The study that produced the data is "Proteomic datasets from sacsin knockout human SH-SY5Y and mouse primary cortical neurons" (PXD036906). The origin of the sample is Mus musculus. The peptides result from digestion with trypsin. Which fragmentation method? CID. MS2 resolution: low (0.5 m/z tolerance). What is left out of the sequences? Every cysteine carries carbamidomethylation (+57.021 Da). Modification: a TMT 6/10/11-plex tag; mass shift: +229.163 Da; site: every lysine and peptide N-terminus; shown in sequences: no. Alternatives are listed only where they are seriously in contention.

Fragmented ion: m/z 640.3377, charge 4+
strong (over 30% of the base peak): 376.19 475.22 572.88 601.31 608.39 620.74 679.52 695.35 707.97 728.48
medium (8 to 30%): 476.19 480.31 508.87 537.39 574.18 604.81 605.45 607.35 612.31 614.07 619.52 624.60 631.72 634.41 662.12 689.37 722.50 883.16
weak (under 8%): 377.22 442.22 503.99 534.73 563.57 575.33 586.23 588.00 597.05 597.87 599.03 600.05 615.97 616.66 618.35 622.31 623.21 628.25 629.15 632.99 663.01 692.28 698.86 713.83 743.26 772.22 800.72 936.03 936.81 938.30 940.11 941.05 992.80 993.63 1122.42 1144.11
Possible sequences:
#1 QELCQAGGAGPDGTDGQLVVK	high
Monoisotopic mass: 2557.3212 Da
Error: +0.2 ppm
Intensity explained: 36%
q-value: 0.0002
Protein's organism: Mus musculus
Observed mass: 2557.322 Da
Order taken from the database: Q1-A6, P11-L18
Marked peaks: 376.19 = y1, 377.22 = y1 M+1, 475.22 = y2, 476.19 = y2 M+1, 480.31 = b6^2+, 508.87 = b7^2+, 537.39 = b8^2+, 574.18 = y3, 575.33 = y3 M+1, 601.31 = b10^2+, 679.52 = y11^2+, 707.97 = y12^2+